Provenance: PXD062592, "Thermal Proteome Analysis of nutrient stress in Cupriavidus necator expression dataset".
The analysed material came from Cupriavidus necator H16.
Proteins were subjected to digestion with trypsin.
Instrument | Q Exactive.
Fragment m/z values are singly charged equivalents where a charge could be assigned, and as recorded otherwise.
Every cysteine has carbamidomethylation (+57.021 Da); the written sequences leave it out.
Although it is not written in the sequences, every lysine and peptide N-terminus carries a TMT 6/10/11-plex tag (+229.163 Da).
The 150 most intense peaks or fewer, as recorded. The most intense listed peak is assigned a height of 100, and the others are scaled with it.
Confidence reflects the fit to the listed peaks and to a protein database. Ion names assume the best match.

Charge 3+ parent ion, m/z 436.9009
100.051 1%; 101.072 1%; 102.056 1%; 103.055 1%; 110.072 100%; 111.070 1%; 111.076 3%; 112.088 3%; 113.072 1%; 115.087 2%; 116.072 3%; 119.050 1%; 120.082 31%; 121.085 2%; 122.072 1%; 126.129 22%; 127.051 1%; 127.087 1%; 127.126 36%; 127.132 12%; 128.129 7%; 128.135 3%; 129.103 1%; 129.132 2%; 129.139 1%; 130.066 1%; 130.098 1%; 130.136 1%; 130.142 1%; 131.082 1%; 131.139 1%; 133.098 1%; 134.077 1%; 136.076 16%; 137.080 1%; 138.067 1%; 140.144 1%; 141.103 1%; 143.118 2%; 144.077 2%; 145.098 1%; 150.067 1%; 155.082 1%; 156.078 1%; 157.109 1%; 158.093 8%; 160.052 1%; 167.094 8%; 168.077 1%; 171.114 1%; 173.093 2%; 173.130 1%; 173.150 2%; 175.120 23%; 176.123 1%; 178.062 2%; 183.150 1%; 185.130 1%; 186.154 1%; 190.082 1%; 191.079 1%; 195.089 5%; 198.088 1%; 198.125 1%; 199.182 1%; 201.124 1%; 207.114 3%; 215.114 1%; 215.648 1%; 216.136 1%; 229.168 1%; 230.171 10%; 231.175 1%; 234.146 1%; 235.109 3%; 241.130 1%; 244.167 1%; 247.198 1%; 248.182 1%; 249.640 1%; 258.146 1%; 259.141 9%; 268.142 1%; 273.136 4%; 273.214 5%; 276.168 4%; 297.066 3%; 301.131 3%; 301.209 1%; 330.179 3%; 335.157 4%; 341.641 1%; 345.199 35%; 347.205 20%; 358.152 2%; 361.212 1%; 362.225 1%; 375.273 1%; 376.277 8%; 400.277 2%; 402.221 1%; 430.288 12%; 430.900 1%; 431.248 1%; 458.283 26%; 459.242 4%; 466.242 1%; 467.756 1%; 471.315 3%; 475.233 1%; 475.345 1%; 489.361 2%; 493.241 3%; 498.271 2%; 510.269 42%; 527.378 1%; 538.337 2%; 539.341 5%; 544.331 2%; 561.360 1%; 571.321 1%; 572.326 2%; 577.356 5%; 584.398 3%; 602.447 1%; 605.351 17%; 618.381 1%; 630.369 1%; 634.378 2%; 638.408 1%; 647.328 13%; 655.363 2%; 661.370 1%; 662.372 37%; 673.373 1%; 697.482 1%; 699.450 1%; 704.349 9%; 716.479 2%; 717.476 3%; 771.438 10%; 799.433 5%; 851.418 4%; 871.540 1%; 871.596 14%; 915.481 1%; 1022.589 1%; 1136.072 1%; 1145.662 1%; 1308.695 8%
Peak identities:
110.072  H immonium
111.076  H immonium+i
112.088  R-NH3 immonium
120.082  F immonium
121.085  F immonium+i
126.129  reporter
127.126  reporter
127.132  reporter
128.129  reporter
128.135  reporter
129.132  reporter
129.139  reporter
130.136  reporter
130.142  reporter
131.139  reporter
136.076  Y immonium
137.080  Y immonium+i
145.098  internal AT-CO
155.082  internal AT-H2O
157.109  y1-H2O
158.093  y1-NH3
167.094  internal GH-CO
173.093  internal AT
175.120  y1
176.123  y1+i
195.089  internal GH
207.114  internal YA-CO
230.171  tag ion
231.175  tag ion+i
235.109  internal YA
259.141  y2-NH3
273.136  internal HY-CO
276.168  y2
301.131  internal HY
330.179  y3-NH3
345.199  b1
347.205  y3
358.152  internal GHY
430.288  a2
430.900  parent-H2O^3
458.283  b2
493.241  y4-NH3
510.269  y4
577.356  a3
605.351  b3
634.378  a4
647.328  y5
662.372  b4
704.349  y6
771.438  a5
799.433  b5
851.418  y7
1308.695  parent
Proposed sequence: DIFGHYATR
Estimated confidence: almost certain
Alternative assignments: none in contention
Modified residues: only the fixed ones | Calculated monoisotopic mass: 1307.6825 Da | Precursor mass error: -1.3 ppm | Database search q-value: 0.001 | Protein match: Serine protein kinase (prkA, Q0K3C7) | Residues: 2-10 | Order not fixed by the main ion series: none